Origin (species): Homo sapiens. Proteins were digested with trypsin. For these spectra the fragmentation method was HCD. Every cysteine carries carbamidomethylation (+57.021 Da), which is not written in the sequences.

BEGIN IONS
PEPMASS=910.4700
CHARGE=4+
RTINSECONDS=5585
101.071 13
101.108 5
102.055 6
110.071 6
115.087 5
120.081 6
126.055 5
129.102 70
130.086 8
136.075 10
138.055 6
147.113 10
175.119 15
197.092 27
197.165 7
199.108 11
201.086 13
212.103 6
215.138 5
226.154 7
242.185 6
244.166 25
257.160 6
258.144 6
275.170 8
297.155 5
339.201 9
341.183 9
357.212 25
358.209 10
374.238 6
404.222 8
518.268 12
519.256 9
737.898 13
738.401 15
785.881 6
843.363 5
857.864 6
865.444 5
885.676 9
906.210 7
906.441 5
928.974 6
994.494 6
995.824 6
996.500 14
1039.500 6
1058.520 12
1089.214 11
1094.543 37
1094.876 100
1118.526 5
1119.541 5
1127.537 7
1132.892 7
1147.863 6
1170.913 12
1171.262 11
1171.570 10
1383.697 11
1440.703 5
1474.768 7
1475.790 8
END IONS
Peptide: KLDPAQSASRENLLEEQGSIALRQEQIDNQTR with an M+1 precursor [uncertain]
Precursor neutral mass: 3637.851 Da (M+1 peak)
Interpreted peaks: {"immonium Q": 101.071, "a1": 101.108, "immonium E": 102.055, "y1": 175.119, "b2": 242.185, "internal GSI": 258.144, "internal PAQ": 297.155, "b3-H2O": 339.201, "b3": 357.212, "y3": 404.222, "y4": 518.268, "y16 2+": 928.974, "y26 3+": 995.824, "y29 3+": 1094.543, "y29 3+ isotope": 1094.876, "y30 3+": 1132.892, "y11-NH3": 1383.697, "y25-H2O 2+": 1440.703}